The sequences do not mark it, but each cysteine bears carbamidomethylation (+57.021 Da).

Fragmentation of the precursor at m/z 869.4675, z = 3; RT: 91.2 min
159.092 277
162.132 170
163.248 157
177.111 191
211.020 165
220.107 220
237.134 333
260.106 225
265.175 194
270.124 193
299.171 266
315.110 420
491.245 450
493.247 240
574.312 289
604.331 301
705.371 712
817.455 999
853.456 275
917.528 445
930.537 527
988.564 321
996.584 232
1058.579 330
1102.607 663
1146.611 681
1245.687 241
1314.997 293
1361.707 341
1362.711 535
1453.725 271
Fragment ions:
ion	m/z
y_5	491.245
y_6	604.331
y_7	705.371
y_9	917.528
y_10	988.564
y_11	1102.607
y_13	1361.707
b_2	237.134
b_8	817.455
b_9	930.537
b_11	1146.611
b_12	1245.687
b_20^2	1058.579
int(VC)	260.106
y_13+i	1362.711
Assignment: VHPALADLLTDVCVNAVLTIASADK (prob. 0.90)
Modifications: only the fixed ones; Mass error: +0.8 ppm; Share of listed intensity explained: 65%; Bonds covered: 11 of 24; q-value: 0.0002; Protein's organism: Drosophila melanogaster; Measured neutral mass: 2605.381 Da

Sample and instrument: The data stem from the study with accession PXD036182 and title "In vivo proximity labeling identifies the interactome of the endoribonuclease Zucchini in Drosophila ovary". Origin (species): Drosophila melanogaster. The sample: material: ovary; extract: streptavidin-enriched biotinylated peptides. Proteins were subjected to digestion with trypsin. Run on Orbitrap Eclipse, fragmented with HCD.